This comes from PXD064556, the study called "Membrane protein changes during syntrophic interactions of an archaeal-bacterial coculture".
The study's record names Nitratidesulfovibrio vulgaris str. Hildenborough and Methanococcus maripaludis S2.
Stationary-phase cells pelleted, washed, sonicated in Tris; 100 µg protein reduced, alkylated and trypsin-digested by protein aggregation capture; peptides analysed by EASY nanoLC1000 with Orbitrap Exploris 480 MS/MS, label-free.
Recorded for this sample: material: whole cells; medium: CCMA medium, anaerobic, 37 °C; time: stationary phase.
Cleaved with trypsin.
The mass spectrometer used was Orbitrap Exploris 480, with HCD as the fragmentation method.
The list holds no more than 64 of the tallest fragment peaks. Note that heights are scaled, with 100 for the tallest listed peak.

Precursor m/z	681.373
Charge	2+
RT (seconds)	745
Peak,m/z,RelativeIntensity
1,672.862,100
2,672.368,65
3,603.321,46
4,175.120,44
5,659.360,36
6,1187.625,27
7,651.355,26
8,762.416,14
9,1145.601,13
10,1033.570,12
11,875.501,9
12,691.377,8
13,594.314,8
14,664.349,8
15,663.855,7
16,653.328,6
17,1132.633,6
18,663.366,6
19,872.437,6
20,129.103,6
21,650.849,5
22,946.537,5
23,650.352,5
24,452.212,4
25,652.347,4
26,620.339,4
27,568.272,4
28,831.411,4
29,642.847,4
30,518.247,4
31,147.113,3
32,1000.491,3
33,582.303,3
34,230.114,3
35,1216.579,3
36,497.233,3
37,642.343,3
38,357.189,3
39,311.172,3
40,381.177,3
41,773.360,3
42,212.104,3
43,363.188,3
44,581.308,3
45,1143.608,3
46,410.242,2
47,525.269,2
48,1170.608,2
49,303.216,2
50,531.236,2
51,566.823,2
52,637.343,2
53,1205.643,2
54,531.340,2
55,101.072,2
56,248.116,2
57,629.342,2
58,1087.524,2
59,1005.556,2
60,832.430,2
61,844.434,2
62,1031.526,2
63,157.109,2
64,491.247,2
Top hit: QTVSALAATSEKR
Estimated confidence: 0.99
Modified residues: none | Chemical formula: C56H100N18O21 | Calculated monoisotopic mass: 1360.7310 Da | Matched intensity: 56% | Protein: Response regulator/sensory box/HDIG domain protein (DVU_2933, Q727C2) | Protein positions: 270-282 | Precursor neutral mass: 1360.731 Da
Annotation:
ion	m/z
a1	101.072
y1-H2O	157.109
y1	175.120
b2-H2O	212.104
b2	230.114
y2	303.216
b3-H2O	311.172
y11++	566.823
b12++	594.314
y5	620.339
p-H2O++	672.368
p-NH3++	672.862
y6	691.377
y7	762.416
y8	875.501
y9	946.537
y10	1033.570
y11	1132.633
b12-NH3	1170.608
b12	1187.625
Probable co-eluting peptide: RMQDELVQSEK, charge 2, m/z 681.84; its peaks: y1 147.113, y3 363.188, y4 491.247, b4 531.236, b6 773.360, b7 872.437, b8 1000.491, b9 1087.524